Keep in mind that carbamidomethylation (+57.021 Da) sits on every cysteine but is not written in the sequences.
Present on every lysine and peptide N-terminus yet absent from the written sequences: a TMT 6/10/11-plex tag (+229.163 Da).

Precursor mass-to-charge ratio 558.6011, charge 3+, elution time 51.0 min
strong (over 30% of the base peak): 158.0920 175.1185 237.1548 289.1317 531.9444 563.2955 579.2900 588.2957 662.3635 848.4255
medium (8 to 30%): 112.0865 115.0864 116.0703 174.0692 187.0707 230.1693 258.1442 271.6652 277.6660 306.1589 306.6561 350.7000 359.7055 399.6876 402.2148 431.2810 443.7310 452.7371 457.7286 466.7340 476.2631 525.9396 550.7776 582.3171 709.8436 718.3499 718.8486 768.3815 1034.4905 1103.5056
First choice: SRS[Phospho]GEGEVSGLMR
Estimated probability: 98%
Mods: phosphorylation on S3
Share of listed intensity explained: 65%
Organism: Homo sapiens
Order not shown by the fragments: S1-R2, G4-E5, G6-E7, G10-L11
Assignments: 112.0865 [immonium R-NH3], 158.0920 [y1-NH3], 175.1185 [y1], 187.0707 [int. GE], 230.1693 [tag ion], 237.1548 [b2++], 258.1442 [int. SGL], 271.6652 [b3-H3PO4++], 289.1317 [y2-NH3], 306.1589 [y2], 402.2148 [y3-NH3], 457.7286 [b7-H3PO4++], 476.2631 [y4], 525.9396 [prec-H3PO4+++], 550.7776 [b9-H3PO4++], 563.2955 [y5], 579.2900 [b10-H3PO4++], 662.3635 [y6], 848.4255 [y8], 1034.4905 [y10], 1103.5056 [y11-H3PO4]

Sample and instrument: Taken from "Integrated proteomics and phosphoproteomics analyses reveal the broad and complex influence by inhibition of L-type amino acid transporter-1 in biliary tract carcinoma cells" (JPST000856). Sample source (organism): Homo sapiens. Sample conditions: strain: KKU-213; material: biliary tract cancer cells; extract: IMAC phosphopeptide enrichment. Digestion of the proteins employed trypsin. Measurements were performed with Q Exactive as the instrument.